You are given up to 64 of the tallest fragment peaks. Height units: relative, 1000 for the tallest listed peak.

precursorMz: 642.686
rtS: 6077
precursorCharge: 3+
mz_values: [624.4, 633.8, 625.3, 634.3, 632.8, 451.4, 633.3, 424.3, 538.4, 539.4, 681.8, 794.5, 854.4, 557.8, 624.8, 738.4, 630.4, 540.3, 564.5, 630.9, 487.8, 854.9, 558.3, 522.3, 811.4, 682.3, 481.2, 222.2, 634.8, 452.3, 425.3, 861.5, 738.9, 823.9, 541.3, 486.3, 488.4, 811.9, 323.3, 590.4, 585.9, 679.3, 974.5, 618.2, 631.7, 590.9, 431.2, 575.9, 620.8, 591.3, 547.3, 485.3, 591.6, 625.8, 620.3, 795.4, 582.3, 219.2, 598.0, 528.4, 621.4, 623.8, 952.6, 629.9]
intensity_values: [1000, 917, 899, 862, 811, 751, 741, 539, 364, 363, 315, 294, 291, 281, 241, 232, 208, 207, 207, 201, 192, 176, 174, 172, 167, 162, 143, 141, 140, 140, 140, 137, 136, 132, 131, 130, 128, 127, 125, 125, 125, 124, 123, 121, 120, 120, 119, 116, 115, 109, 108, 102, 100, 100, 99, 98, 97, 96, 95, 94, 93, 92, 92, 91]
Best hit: [iTRAQ8plex]-NQWQLSADDLK[iTRAQ8plex] (90%)
Molecular formula: C71[13C]14H136N22[15N]2O26
Backbone bonds with an ion: 7 of 10
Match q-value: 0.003
Source protein: 2',3'-cyclic-nucleotide 3'-phosphodiesterase (CNP, P09543)
Species: Homo sapiens
Neutral mass: 1925.036 Da
Fragment ions: b8^2+ = 624.4, y1 = 451.4, b9^2+ = 681.8, y4 = 794.5, b10^2+ = 738.4, y2 = 564.5, b5^2+ = 487.8, y1 isotope = 452.3, b4 = 861.5, y3 = 679.3, b5 = 974.5, b2 = 547.3, y4 isotope = 795.4, y6 = 952.6

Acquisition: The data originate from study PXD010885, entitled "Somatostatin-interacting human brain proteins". Biological source: Homo sapiens. Affinity capture interactome study identifying human brain proteins that bind somatostatin. Biotinylated SST28, SST14 and a truncated control peptide (SST14Δ7–10) were used as baits on streptavidin beads with frontal lobe extracts from three non-dementia brains; eluates were iTRAQ 8-plex labelled and pooled for relative quantitation. Conditions of this sample: material: brain frontal lobe extract; clinical group: non-dementia postmortem; extract: streptavidin affinity capture eluate with biotinylated somatostatin peptide baits; mixed baits: SST28, SST14, SST14Δ7–10 control. The peptides come from proteins digested with trypsin. Measured on Orbitrap Fusion ETD (CID). The fragment scans are low resolution (about ±0.5 m/z).